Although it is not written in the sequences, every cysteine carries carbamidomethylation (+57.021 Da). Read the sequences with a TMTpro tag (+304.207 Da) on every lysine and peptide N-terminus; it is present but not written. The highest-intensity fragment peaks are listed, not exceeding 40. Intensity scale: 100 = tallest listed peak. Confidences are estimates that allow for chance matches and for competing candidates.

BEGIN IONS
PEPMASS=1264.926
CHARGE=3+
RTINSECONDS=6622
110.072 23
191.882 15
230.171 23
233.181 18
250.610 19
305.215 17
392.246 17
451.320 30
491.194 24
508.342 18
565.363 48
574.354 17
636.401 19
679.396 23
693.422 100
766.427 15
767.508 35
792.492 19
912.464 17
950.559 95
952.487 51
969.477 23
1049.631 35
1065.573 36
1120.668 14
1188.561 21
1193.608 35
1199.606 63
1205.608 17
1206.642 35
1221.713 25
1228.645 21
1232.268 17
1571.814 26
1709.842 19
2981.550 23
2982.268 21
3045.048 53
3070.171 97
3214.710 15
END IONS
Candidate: STSVSGEIYTLEHNDGS[Phospho]QS[Phospho]DTAVGTVGAGGK (prob. 95%)
Formula: C140[13C]14H250N38[15N]4O64P2; Explained intensity: 54%; Bonds covered: 18 of 30; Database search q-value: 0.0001; From protein: Regulating synaptic membrane exocytosis protein 1 (Rims1, Q99NE5); Location: 1169-1199; Taxon: Mus musculus
Peak annotations: y5 = 693.422, y8 = 950.559, b7 = 952.487, y3 = 565.363, b8 = 1065.573, y9 = 1049.631, y1 = 451.320, b12 = 1571.814, y11 = 1221.713, b15++ = 969.477, b4 = 679.396, imm(H) = 110.072, b9 = 1228.645, y6 = 792.492, y4 = 636.401, y2 = 508.342, precursor-H3PO4+++ = 1232.268, b1 = 392.246, whole tag = 305.215, b5 = 766.427, y10 = 1120.668

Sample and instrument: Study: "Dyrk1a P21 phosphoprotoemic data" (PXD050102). Sample origin: Mus musculus. The sample: material: whole brain; time: postnatal day 21; extract: phosphopeptide immunoaffinity enrichment. Peptides were generated by digestion with trypsin. The measurements used Orbitrap Fusion as the mass spectrometer and HCD for fragmentation.